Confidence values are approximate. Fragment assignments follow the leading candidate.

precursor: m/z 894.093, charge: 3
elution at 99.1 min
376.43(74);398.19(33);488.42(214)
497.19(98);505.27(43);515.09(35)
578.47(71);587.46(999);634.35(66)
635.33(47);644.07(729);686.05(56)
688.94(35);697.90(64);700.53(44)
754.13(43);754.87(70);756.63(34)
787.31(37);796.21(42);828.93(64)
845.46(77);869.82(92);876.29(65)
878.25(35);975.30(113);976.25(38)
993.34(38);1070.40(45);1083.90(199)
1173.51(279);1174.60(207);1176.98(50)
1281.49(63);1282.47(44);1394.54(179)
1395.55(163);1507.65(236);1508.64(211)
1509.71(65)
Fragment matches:
ion	m/z
b(4)-H3PO4	398.19
y(6)++	488.42
b(5)-H3PO4	497.19
y(2)	505.27
y(8)++	587.46
y(3)	634.35
y(9)++	644.07
b(12)-H2O++	688.94
b(12)++	697.90
y(10)++	700.53
y(5)	878.25
y(6) or b(18)-H3PO4++	975.30
b(10)-H3PO4	1070.40
y(17)-H2O++	1083.90
y(8)	1173.51
y(8) isotope	1174.60
b(11)	1281.49
b(11) isotope	1282.47
b(12)	1394.54
b(12) isotope	1395.55
b(13)	1507.65
b(13) isotope	1508.64
Top hit: (+42.01)-SAQS(+79.97)VEEDSILIIPTPDEEEK(+229.16)
Probability: 45%
Other candidates: (+42.01)-S(+79.97)AQSVEEDSILIIPTPDEEEK(+229.16) (confidence 25%); (+42.01)-SAQSVEEDS(+79.97)ILIIPTPDEEEK(+229.16) (confidence 25%)
Same sequence; the site is what is uncertain.
Protein match: Zinc finger protein 24 (ZNF24, P17028); Protein positions: 2-22; Observed mass: 2679.257 Da

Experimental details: Sample source (organism): Homo sapiens. The proteins were cleaved with trypsin. Fragment spectra were generated by CID and measured on Orbitrap Fusion Lumos. Fragments were measured at unit resolution, so match them within 0.5 m/z.